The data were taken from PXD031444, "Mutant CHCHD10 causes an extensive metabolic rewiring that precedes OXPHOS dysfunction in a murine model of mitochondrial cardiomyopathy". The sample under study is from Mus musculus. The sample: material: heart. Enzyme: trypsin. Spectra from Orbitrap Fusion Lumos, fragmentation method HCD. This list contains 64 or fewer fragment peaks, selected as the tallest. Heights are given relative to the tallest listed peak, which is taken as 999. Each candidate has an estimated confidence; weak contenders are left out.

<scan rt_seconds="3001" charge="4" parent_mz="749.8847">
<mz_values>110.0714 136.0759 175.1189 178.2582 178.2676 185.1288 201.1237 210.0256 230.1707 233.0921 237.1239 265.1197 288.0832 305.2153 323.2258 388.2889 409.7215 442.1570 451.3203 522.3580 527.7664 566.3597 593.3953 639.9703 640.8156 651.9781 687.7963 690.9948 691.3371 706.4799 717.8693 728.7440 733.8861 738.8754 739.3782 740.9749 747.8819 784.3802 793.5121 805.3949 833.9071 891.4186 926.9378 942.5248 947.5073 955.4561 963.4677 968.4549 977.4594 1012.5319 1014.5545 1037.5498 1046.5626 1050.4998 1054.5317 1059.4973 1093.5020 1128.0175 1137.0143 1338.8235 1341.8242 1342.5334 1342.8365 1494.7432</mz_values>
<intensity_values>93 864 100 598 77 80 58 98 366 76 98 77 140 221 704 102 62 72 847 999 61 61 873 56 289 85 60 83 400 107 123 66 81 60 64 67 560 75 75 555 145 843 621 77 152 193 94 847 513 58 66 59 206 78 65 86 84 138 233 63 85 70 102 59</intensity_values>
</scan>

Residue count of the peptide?
22 amino acid residues.

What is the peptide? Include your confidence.
(+304.21)-SYNDRNPETLN(+0.98)GDATYSSLAAK(+304.21)
Confidence: 99%

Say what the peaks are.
{"522.3580": "y2", "593.3953": "y3", "136.0759": "immonium Y", "968.4549": "b15-H2O++", "451.3203": "y1", "891.4186": "b13++", "926.9378": "b14++", "747.8819": "b10++", "805.3949": "b11++", "977.4594": "b15++", "691.3371": "b9++", "640.8156": "b8++", "1137.0143": "b18-H2O++", "305.2153": "whole tag", "833.9071": "b12++", "288.0832": "internal N(+0.98)GD", "706.4799": "y4", "237.1239": "internal TY-CO", "1093.5020": "b17-H2O++", "185.1288": "internal LA", "265.1197": "internal TY", "784.3802": "b4", "793.5121": "y5", "1054.5317": "b6", "739.3782": "b10-H2O++ isotope", "527.7664": "b6++", "738.8754": "b10-H2O++", "1494.7432": "b10", "201.1237": "internal SL"}

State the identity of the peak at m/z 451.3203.
Ion y1 is the peak at m/z 451.3203: the last residue (K), charge 1+.